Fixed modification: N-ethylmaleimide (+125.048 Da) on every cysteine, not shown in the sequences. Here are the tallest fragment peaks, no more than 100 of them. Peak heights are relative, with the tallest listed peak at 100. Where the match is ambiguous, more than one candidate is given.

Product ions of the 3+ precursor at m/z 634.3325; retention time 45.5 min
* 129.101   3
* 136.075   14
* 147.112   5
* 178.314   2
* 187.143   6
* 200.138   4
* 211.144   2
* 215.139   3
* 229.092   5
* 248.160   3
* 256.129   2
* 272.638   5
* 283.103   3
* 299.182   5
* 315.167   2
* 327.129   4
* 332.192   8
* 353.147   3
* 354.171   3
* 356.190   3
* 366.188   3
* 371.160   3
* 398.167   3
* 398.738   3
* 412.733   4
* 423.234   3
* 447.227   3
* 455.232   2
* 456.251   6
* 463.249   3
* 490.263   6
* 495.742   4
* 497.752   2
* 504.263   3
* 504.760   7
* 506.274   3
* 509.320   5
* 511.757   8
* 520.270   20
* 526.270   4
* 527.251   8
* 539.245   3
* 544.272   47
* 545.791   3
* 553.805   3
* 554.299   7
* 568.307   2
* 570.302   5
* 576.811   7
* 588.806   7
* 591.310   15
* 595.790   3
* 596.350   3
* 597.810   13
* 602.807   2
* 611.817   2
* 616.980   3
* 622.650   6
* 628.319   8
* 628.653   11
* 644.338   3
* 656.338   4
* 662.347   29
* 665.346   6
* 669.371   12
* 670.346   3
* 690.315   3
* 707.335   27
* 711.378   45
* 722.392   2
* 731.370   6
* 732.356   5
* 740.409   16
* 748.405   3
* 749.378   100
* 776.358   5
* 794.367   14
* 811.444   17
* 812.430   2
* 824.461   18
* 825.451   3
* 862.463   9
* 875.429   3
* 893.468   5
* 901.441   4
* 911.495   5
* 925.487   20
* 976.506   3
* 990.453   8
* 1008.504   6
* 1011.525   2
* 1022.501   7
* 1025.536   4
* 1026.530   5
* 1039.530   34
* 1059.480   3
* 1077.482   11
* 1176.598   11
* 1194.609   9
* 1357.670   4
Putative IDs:
#1 TLAHFVAANNLSATNQTK [99%]
Modified residues: none; Calculated mass: 1899.9803 Da; Precursor mass error: -2.4 ppm; Explained intensity: 46%; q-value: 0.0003; Observed mass: 1899.976 Da
Annotation: y1 at 147.11, y2 at 248.16, y4 at 490.26, y5 at 591.31, y6 at 662.35, y7 at 749.38, y8 at 862.46, y9 at 976.51, b2 at 215.14, b4 at 423.23, b5 at 570.30, b6 at 669.37, b7 at 740.41, b8 at 811.44, b9 at 925.49, b9++ at 463.25, b10 at 1039.53, b10++ at 520.27, b11++ at 576.81, y1-H2O at 129.10, y6-H2O at 644.34, y7-H2O at 731.37, y7-NH3 at 732.36, y7-H2O++ at 366.19, b7-H2O at 722.39, b10-NH3 at 1022.50, b10-NH3++ at 511.76, b12-NH3++ at 611.82, a2 at 187.14, prec-NH3+++ at 628.65, int NN at 229.09, int NLS at 315.17, int VAAN at 356.19

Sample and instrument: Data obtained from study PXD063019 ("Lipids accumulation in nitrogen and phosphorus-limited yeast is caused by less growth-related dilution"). The study covers Yarrowia lipolytica and Rhodotorula toruloides. Sample details: strain: IFO0880; material: cells; method: label-free data-dependent acquisition, Orbitrap Fusion Lumos. The proteins were cleaved with trypsin. Spectra were acquired by HCD fragmentation.